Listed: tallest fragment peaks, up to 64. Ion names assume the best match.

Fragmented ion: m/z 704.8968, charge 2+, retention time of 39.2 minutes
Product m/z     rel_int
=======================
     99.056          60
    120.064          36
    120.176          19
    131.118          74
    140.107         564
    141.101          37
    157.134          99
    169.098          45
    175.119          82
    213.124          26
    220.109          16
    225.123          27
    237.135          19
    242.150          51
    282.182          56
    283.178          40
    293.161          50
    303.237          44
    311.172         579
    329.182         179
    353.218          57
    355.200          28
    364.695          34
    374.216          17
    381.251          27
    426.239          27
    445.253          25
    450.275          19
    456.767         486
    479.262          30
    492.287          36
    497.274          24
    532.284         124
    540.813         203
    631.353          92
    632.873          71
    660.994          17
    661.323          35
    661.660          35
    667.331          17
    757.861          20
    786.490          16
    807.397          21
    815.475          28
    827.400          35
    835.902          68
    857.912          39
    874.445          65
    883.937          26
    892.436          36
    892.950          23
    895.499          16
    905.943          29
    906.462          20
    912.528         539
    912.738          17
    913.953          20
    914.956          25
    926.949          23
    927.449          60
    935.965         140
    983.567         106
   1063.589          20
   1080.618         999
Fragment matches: y1 = 175.119; y3 = 374.216; y4 = 445.253; y5 = 532.284; y6 = 631.353; y7 = 815.475; y8 = 912.528; y8²⁺ = 456.767; y9 = 983.567; y9²⁺ = 492.287; y10 = 1080.618; y10²⁺ = 540.813; y11²⁺ = 632.873; b3 = 329.182; b4 = 426.239; b5 = 497.274; y8-NH3 = 895.499; y10-NH3 = 1063.589; b3-H2O = 311.172; b5-H2O = 479.262; internal PA = 169.098; internal K[Propionyl]P = 282.182; internal K[Propionyl]PA = 353.218; internal PK[Propionyl]V = 381.251; internal K[Propionyl]PAP = 450.275
Best candidate: GSK[Propionyl]PAPK[Propionyl]VSAAQR (probable)
Modified residues: propionylation on K3 and propionylation on K7 | Calculated monoisotopic mass: 1407.7834 Da | Error: -3.1 ppm | Share of listed intensity explained: 66% | Cleavages seen: 10 of 12 | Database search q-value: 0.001 | Protein match: Heterochromatin protein 1-binding protein 3 (HP1BP3, Q5SSJ5) | Protein positions: 476-488 | Protein's organism: Homo sapiens

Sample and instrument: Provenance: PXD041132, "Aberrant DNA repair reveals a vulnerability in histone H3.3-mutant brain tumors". Organism of origin: Homo sapiens. Experimental condition: strain: U2OS; material: cells (histone gel bands from total extract). Protein digestion was performed with trypsin. Mass spectrometer Q Exactive HF, fragmentation HCD.